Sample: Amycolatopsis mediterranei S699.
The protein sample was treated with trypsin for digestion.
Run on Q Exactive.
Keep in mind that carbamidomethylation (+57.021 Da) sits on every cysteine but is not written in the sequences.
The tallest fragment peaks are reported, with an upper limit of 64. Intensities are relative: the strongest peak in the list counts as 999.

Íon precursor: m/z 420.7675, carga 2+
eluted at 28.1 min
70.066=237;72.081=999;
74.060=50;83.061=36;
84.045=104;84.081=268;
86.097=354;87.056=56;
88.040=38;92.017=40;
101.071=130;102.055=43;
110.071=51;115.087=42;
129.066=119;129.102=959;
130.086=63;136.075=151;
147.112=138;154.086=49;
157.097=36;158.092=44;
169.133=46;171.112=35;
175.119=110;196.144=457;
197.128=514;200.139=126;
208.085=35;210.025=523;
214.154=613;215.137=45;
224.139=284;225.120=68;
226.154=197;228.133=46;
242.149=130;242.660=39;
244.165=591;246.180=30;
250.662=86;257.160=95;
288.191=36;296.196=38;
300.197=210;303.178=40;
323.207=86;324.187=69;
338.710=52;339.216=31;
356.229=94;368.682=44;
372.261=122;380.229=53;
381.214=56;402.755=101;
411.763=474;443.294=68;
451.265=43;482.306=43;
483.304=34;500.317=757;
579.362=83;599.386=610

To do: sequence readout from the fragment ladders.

From precursor m/z 420.7675 and charge 2+, the neutral mass comes to 839.520 Da.

The y-ion series, read from the C-terminus, with a start of 19.018 (water plus a proton):
y1 147.112: +128.094 = K
y2 244.165: +97.053 = P
y3 372.261: +128.096 = K
y4 443.294: +71.033 = A
y5 500.317: +57.023 = G
y6 599.386: +99.069 = V
Mass difference, last y ion to MH+: 241.14 = a gap that could be L/I + Q

These steps get as far as <241.14>VGAKPK, leaving the gaps open.

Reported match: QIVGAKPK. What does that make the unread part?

- QI: calculated 241.143, observed 241.14
Peptide mass: 839.523 Da (calculated).

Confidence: high, 99%
Matched peaks:
70.07: P immonium
72.08: V immonium
84.05: Q-NH3 immonium
84.08: K-NH3 immonium
86.10: L/I immonium
101.07: a1
129.07: GA internal
129.10: y1-H2O
130.09: y1-NH3
147.11: y1
157.10: VG internal
200.14: AK internal
214.15: a2
224.14: b2-H2O
225.12: b2-NH3
226.15: y2-H2O
228.13: VGA internal
242.15: b2
244.17: y2
250.66: y5^2
257.16: GAK internal
300.20: y6^2
323.21: b3-H2O
324.19: b3-NH3
338.71: b7-H2O^2
356.23: VGAK internal
372.26: y3
380.23: b4-H2O
381.21: b4-NH3
411.76: p-H2O^2
443.29: y4
451.27: b5-H2O
500.32: y5
579.36: b6-H2O
599.39: y6